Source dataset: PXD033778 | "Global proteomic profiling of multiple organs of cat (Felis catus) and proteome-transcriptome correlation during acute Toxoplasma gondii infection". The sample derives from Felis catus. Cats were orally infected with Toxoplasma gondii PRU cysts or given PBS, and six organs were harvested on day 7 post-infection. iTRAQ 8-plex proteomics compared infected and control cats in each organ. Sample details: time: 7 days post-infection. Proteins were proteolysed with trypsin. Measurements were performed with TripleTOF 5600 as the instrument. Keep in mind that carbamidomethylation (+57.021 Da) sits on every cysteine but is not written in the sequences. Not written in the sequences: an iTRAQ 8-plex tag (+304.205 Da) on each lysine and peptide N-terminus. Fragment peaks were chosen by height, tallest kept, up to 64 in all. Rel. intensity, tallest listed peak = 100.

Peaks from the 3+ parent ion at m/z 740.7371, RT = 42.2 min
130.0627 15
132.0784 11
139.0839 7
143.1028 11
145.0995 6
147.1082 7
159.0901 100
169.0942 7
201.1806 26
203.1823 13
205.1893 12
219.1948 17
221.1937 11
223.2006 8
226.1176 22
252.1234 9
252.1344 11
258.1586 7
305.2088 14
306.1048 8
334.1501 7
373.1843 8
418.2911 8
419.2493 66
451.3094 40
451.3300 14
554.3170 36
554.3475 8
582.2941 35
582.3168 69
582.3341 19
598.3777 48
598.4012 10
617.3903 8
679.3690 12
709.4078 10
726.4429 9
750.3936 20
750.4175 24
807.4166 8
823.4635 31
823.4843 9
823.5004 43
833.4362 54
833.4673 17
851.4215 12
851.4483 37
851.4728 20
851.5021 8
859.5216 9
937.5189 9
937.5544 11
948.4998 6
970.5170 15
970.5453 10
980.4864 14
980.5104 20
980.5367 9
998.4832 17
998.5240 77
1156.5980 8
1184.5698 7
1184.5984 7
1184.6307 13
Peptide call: NYPATFWVNPQFK
Chance of being right: 99%
Formula: C93[13C]14H154N24[15N]2O25
Precursor error: -4.2 ppm
Explained intensity: 60%
Bonds covered: 12 of 12
Protein match: Calpain-1 catalytic subunit (IARS1, A0ABI7ZY33)
Taxon: Felis catus
Observed mass: 2219.189 Da
Order taken from the database: none
Annotated peaks: immonium W at 159.0901, b6 at 998.5240, b2 at 582.3168, b1 at 419.2493, b5-H2O at 833.4362, y2 at 598.3777, y4 at 823.5004, y1 at 451.3094, b5 at 851.4483, a2 at 554.3170, a5 at 823.4635, b4 at 750.4175, int. PQ at 226.1176, b6-H2O at 980.5104, tag ion at 305.2088, b3 at 679.3690, y5 at 937.5544, y3-NH3 at 709.4078, y3 at 726.4429, a7 at 1156.5980, int. PQF at 373.1843, b7 at 1184.5984